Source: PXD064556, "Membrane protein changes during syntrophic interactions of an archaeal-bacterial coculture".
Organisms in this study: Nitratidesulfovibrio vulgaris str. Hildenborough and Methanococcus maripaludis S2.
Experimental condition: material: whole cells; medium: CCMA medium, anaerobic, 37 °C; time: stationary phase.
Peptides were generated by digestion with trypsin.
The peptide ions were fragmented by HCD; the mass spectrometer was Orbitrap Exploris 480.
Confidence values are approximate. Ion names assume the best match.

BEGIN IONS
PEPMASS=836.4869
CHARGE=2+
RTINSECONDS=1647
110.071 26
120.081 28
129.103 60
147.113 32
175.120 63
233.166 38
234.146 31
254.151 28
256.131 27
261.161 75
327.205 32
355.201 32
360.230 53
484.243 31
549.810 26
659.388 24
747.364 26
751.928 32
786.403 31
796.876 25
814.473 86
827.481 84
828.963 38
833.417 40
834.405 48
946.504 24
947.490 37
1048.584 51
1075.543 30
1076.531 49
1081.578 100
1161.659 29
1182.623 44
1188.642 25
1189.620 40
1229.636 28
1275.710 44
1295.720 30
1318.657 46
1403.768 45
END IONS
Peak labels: 120.08 is imm F, 175.12 is y1+, 233.17 is a2+, 261.16 is b2+, 360.23 is b3+, 549.81 is y10++, 659.39 is y6+, 827.48 is p-H2O++, 1081.58 is y10-NH3+, 1182.62 is y11-NH3+, 1295.72 is y12-NH3+
Match: FLVLTPGREQIGVSR (probable)
Chemical formula: C75H126N22O21 | Calculated monoisotopic mass: 1670.9468 Da | Mass error: +7.4 ppm | Backbone bonds with an ion: 5 of 14 | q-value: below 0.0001 | From protein: Ribonuclease G (DVU_3055, Q726Q1) | Species: Nitratidesulfovibrio vulgaris | Residues whose order the peaks leave open: F1-L2, L4-T5, P6-E9, Q10-S14
Apparently also in the isolation window: TPGVEIEISGGGSGNGIK, 2+, precursor 836.44. Ions: 147.11 is y1+, 256.13 is b3+, 355.20 is b4+, 484.24 is b5+, 833.42 is y10+, 946.50 is y11+, 1075.54 is y12+